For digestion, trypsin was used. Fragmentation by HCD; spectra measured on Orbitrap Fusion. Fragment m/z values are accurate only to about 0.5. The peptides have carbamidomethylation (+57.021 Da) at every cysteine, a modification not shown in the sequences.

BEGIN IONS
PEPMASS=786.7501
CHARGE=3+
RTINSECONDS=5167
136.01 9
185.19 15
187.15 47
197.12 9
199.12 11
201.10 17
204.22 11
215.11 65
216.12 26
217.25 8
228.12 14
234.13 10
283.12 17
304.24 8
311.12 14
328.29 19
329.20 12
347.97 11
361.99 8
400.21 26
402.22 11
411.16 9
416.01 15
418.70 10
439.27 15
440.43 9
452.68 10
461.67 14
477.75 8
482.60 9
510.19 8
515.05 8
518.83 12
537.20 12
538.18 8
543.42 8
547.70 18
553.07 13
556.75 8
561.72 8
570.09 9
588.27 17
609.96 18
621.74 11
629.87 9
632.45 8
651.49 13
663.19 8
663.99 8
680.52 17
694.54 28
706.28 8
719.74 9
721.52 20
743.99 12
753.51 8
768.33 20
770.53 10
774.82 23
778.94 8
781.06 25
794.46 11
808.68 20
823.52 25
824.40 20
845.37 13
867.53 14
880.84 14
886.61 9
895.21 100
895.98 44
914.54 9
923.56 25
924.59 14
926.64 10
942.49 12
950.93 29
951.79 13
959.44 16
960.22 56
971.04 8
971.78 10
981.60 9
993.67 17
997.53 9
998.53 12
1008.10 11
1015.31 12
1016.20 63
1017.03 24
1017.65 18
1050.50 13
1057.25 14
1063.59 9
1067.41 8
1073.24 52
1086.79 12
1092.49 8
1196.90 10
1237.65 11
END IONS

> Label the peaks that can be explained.
mz,ion
304.24,y2
694.54,y5
823.52,y6
1050.50,y8
561.72,y9++
895.21,y15++
959.44,y16++
1016.20,y17++
215.11,b2
328.29,b3
1237.65,b11
187.15,a2
781.06,parent-H2O+++

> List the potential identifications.
TLILEPTRELAAQVEENFER (0.99)

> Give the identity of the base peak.
m/z: 895.21 | Ion: y15++ | Description: the last 15 residues (PTRELAAQVEENFER), charge 2+

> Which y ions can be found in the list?
y2, y5, y6, y8, y9, y15, y16 and y17.

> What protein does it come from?
DEAD-box ATP-dependent RNA helicase RhpA (KEC54_22425, A0AAX3WCS8), residues 75 to 94; it is shared, with other genes numbering 1.